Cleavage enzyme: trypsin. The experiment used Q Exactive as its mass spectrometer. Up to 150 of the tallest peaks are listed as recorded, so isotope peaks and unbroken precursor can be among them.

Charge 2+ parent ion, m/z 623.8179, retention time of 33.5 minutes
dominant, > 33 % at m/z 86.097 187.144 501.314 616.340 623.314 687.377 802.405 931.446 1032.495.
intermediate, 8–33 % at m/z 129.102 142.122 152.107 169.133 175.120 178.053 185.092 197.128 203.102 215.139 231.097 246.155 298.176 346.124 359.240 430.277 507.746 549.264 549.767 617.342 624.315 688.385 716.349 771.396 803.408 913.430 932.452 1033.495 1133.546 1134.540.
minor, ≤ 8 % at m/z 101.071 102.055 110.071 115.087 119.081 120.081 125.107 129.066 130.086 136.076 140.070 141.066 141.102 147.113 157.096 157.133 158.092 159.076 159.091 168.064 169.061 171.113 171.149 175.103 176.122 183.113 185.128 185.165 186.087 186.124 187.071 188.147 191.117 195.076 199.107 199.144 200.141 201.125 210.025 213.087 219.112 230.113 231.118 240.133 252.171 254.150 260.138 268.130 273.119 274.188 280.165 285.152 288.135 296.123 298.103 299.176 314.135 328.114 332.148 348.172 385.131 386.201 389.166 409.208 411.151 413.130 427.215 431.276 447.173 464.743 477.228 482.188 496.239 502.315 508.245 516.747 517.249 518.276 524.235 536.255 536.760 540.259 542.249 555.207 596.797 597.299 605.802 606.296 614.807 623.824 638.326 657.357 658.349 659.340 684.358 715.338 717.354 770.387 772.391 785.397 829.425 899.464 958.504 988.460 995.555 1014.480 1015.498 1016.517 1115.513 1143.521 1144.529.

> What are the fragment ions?
mz,ion
175.12,y1
246.16,y2
359.24,y3
430.28,y4
501.31,y5
616.34,y6
687.38,y7
802.41,y8
931.45,y9
1032.50,y10
516.75,y10^2+
1133.55,y11
215.14,b2
158.09,y1-17
913.43,y9-18
1014.48,y10-18
507.75,y10-18^2+
197.13,b2-18
298.18,b3-18
427.22,b4-18
542.25,b5-18
187.14,a2
614.81,parent-18^2+
157.13,int. AL-28
159.08,int. DA-28
185.09,int. TT-18
185.13,int. AL
187.07,int. DA
203.10,int. TT
213.09,int. TE-18
231.10,int. TE
314.14,int. TTE-18
328.11,int. TED-18
332.15,int. TTE
346.12,int. TED
447.17,int. TTED
86.10,Imm-L/I
102.06,Imm-E
176.12,y1 13C
188.15,a2 13C
299.18,b3-18 13C
431.28,y4 13C
502.32,y5 13C
508.25,y10-18^2+ 13C
517.25,y10^2+ 13C
617.34,y6 13C
688.39,y7 13C
803.41,y8 13C
932.45,y9 13C
1033.50,y10 13C
1134.54,y11 13C

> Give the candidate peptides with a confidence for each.
LTTEDADAALAR
Match confidence: secure, 99%
Next best: none in contention